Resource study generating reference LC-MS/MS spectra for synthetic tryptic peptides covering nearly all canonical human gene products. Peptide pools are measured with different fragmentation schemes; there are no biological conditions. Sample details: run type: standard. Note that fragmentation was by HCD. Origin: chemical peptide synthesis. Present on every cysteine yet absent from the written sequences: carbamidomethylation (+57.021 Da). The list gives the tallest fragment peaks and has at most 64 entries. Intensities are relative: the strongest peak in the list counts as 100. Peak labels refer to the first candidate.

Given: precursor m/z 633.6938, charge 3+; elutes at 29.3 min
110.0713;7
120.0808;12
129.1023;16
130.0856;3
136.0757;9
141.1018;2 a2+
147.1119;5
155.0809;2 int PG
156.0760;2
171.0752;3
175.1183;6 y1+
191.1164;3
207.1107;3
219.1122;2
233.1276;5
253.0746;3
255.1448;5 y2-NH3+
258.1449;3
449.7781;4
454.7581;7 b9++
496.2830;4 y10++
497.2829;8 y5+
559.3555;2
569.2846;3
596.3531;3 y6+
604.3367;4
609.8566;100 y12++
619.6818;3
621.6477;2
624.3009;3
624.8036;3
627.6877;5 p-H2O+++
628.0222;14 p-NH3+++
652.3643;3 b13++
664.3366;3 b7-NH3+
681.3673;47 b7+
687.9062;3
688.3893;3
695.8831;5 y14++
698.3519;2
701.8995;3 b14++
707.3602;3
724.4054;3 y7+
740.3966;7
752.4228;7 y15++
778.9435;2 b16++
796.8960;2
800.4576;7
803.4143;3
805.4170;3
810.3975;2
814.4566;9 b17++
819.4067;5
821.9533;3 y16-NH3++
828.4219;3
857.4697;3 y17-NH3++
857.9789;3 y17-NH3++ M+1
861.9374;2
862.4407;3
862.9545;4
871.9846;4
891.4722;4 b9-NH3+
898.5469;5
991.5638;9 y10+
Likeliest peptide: APARLGDARPGLQVPGAPR
Chance of being right: 0.99
Also possible: none
Molecular formula: C82H139N29O23; Monoisotopic mass: 1898.0599 Da; Explained intensity: 62%; Backbone bonds with an ion: 10 of 18; Observed mass: 1898.060 Da